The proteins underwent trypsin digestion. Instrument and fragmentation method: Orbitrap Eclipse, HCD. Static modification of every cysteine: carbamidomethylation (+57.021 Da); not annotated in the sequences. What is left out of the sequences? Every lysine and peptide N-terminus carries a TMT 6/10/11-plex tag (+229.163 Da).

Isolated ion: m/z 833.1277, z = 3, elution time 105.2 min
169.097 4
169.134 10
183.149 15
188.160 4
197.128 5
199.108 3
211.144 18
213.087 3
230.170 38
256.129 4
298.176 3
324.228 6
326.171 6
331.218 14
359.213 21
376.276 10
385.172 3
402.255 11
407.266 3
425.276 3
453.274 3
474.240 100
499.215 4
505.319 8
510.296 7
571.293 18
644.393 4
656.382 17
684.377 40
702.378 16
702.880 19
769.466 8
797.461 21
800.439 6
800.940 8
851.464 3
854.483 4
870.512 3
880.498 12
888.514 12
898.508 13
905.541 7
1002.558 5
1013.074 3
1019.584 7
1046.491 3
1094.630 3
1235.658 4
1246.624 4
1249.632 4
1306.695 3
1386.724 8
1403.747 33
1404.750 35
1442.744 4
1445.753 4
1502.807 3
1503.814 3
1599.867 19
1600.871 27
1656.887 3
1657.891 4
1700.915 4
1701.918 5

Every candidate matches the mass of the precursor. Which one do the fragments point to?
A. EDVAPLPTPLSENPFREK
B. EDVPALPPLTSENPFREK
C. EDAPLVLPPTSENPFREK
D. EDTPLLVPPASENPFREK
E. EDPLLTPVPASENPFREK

The peptide is EDPLLTPVPASENPFREK (E). Ion types: b and y; matched: 11 for A, 11 for B, 11 for C, 17 for D and 21 for E.

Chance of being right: 99%
Fragment ions: 169.097: int PA | 169.134: int PV-CO | 183.149: int PL-CO | 197.128: int PV | 199.108: int TP | 211.144: int PL | 213.087: int DP | 230.170: cleaved tag | 256.129: int PAS | 298.176: int TPV | 324.228: int PLL | 326.171: int DPL | 359.213: b1+ | 376.276: y1+ | 385.172: int PASE | 425.276: int PLLT | 453.274: y5++ | 474.240: b2+ | 499.215: int PASEN | 505.319: y2+ | 510.296: y6++ | 571.293: b3+ | 644.393: y3-NH3+ | 656.382: a4+ | 684.377: b4+ | 702.378: y10++ | 702.880: y10++ M+1 | 769.466: a5+ | 797.461: b5+ | 800.439: y12++ | 800.940: y12++ M+1 | 870.512: a6+ | 880.498: b6-H2O+ | 888.514: y5-NH3+ | 898.508: b6+ | 905.541: y5+ | 1002.558: y6-NH3+ | 1019.584: y6+ | 1094.630: b8+ | 1235.658: y8+ | 1306.695: y9+ | 1386.724: y10-NH3+ | 1403.747: y10+ | 1404.750: y10+ M+1 | 1502.807: y11+ | 1503.814: y11+ M+1 | 1599.867: y12+ | 1600.871: y12+ M+1 | 1700.915: y13+ | 1701.918: y13+ M+1